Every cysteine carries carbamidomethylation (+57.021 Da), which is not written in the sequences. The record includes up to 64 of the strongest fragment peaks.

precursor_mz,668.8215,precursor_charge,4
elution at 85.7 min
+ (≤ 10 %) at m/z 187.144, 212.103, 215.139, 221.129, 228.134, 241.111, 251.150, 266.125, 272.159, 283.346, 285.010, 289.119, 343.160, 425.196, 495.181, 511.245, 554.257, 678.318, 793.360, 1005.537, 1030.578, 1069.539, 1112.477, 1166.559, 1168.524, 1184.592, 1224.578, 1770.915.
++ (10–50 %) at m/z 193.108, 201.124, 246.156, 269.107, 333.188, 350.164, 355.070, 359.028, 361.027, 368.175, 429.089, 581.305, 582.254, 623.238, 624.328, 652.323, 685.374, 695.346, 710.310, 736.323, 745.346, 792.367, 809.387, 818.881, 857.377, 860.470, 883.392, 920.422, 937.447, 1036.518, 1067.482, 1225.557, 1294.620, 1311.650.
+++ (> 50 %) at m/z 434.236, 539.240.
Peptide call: HMVGNIQSEDLHQFVQNNFTSAR - 99%
Mods: none; Calculated monoisotopic mass: 2671.2561 Da; Intensity explained: 60%; Backbone bonds with an ion: 16 of 22; Stretches of unproven order: H1-M2, Q7-L11, A22-R23
Peak labels:
228.134,int NI
241.111,a2
246.156,y2
251.150,int LH
266.125,int HQ
269.107,b2
333.188,y3
350.164,b3-H2O
368.175,b3
425.196,b4
434.236,y4
511.245,a5
539.240,b5
581.305,y5
624.328,a6
652.323,b6
678.318,y6-NH3
695.346,y6
745.346,b13^2+
792.367,y7-NH3
809.387,y7
818.881,b14^2+
920.422,y8-NH3
937.447,y8
1036.518,y9
1166.559,y10-NH3
1224.578,b11
1294.620,y11-NH3
1311.650,y11

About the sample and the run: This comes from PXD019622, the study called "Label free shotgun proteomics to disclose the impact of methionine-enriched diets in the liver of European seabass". Sampled organism(s): Dicentrarchus labrax. Experimental condition: material: liver; time: 85 days of feeding. Protease for the digest: trypsin. MS/MS acquired on Q Exactive.